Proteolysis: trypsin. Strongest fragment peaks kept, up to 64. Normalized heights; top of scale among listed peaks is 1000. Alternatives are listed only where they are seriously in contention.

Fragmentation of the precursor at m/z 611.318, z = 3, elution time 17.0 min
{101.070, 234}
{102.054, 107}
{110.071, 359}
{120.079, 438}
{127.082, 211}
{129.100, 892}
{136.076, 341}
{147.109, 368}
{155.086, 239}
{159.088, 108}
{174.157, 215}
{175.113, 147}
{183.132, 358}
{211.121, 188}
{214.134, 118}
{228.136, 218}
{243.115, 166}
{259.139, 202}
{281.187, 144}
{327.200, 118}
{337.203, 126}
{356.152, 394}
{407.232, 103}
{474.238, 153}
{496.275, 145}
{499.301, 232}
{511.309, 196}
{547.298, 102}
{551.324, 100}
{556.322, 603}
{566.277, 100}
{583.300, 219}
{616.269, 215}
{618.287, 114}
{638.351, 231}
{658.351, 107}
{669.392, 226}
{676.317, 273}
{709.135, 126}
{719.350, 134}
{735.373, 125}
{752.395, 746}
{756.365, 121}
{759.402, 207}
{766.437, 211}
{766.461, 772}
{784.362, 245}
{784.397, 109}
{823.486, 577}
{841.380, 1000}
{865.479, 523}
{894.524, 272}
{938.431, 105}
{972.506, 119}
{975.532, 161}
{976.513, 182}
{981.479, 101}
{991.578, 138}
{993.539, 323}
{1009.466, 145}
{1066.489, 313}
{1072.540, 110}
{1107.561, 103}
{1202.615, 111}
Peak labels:
y5+: 499.301
y6+ +G: 556.322
y7+ +I: 669.392
y8+ +P: 766.461
y9+ +G: 823.486
y10+ +A: 894.524
y11+ +P: 991.578
y17++: 752.395
b6+: 616.269
b8+ +PA: 784.362
b9+ +G: 841.380
b10+ +P: 938.431
b11+ +A: 1009.466
b12+ +G: 1066.489
a8+: 756.365
a11+: 981.479
int(VGA): 228.136
imm(E): 102.054
Peptide: DRGETGPAGPAGPIGPVGAR (almost certain)
PTMs: none
Formula: C77H126N26O26
Matched intensity: 39%
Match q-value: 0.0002
Measured neutral mass: 1830.932 Da
Peptide ends: one end was not made by the enzyme